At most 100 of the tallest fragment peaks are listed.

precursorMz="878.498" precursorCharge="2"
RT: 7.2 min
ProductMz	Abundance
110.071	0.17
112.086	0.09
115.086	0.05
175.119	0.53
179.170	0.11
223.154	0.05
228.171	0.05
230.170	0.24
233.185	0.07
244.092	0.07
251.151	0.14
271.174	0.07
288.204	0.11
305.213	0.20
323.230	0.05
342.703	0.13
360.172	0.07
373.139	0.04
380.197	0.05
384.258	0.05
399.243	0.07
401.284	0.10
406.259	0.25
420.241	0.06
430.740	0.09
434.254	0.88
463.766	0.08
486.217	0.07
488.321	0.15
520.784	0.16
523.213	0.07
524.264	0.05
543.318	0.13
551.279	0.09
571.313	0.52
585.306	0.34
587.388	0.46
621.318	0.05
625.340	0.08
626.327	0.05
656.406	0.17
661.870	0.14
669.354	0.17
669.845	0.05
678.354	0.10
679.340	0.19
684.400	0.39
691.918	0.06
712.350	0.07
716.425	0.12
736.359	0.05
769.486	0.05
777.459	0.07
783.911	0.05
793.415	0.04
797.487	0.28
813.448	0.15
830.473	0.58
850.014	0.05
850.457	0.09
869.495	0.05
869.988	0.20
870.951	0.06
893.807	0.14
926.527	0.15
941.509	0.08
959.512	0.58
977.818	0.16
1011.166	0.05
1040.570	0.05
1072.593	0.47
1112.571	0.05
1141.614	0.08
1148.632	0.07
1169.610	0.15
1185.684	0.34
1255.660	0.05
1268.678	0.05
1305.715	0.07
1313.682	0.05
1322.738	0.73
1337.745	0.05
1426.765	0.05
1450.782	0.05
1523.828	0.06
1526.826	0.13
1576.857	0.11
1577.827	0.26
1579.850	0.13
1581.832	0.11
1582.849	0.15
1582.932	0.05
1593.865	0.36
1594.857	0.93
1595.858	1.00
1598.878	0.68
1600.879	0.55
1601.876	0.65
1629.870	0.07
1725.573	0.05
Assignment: (+304.21)-EHLIENEVSILR [firm, 99%]
PTMs: a TMTpro tag on the N-terminus
Monoisotopic mass: 1754.9851 Da
Explained intensity: 55%
Cleavages seen: 11 of 11
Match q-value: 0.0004
Precursor neutral mass: 1754.981 Da
Residues the ladder does not order: none
Ion assignments:
y1: 175.119
y2: 288.204
y3: 401.284
y4: 488.321
y5: 587.388
y6: 716.425
y7: 830.473
y8: 959.512
y9: 1072.593
y10: 1185.684
y11: 1322.738
y11++: 661.870
b1: 434.254
b2: 571.313
b3: 684.400
b4: 797.487
b5: 926.527
b6: 1040.570
b6++: 520.784
b7: 1169.610
b7++: 585.306
b8: 1268.678
b9++: 678.354
y2-NH3: 271.174
y3-NH3: 384.258
y7-NH3: 813.448
y8-H2O: 941.509
y11-NH3: 1305.715
b8-NH3++: 626.327
b9-H2O++: 669.354
b9-NH3++: 669.845
b10-H2O: 1450.782
a1: 406.259
a2: 543.318
a3: 656.406
a4: 769.486
a7: 1141.614
precursor-H2O++: 869.495
precursor-NH3++: 869.988
int. HL-CO: 223.154
int. EN: 244.092
int. HL: 251.151
int. IENE: 486.217
imm(H): 110.071
imm(R-NH3): 112.086
cleaved tag: 305.213

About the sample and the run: The biological material was derived from Homo sapiens. The sample: run type: fraction series; material: spinal cord tissue; extract: high-pH reversed-phase peptide fraction; fraction: 62. Protease: trypsin. Tandem mass spectra were obtained on Orbitrap Astral by means of HCD fragmentation.